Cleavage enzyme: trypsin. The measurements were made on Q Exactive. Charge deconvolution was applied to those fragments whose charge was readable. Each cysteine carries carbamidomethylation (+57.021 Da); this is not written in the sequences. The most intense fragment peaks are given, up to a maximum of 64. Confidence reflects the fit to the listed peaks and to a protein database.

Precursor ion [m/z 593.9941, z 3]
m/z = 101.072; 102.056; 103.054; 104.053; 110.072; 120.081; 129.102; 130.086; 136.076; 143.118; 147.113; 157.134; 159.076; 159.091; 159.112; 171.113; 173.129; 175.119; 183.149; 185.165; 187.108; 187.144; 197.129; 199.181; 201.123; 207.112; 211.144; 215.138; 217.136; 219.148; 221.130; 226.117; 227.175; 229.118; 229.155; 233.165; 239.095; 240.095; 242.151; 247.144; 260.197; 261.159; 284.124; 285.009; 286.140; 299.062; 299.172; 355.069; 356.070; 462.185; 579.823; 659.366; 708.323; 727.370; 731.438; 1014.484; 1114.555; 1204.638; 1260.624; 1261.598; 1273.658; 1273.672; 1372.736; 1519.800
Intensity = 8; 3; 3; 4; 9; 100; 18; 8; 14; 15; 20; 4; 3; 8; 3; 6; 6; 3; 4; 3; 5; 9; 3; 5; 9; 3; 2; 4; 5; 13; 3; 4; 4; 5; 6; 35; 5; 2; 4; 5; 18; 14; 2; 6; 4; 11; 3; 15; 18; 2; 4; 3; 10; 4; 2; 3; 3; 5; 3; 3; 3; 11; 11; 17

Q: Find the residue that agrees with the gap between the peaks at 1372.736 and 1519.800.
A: A residue mass of 147.068, that of phenylalanine (F), matches the observed gap of 147.064.

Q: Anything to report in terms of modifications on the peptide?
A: No reportable modification.

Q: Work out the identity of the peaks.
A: imm. Q (101.072); imm. F (120.081); y1-H2O (129.102); y1-NH3 (130.086); y1 (147.113); int. DL-CO (201.123); int. FV-CO (219.148); int. DL (229.118); a2 (233.165); int. QI (242.151); int. FV (247.144); y2 (260.197); b2 (261.159); int. VDA (286.140); y10++ (579.823); y6 (731.438); y11 (1273.672); y12 (1372.736); y13 (1519.800)

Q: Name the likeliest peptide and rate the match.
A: {"FLFVDADQIVRTDLK": "99%"}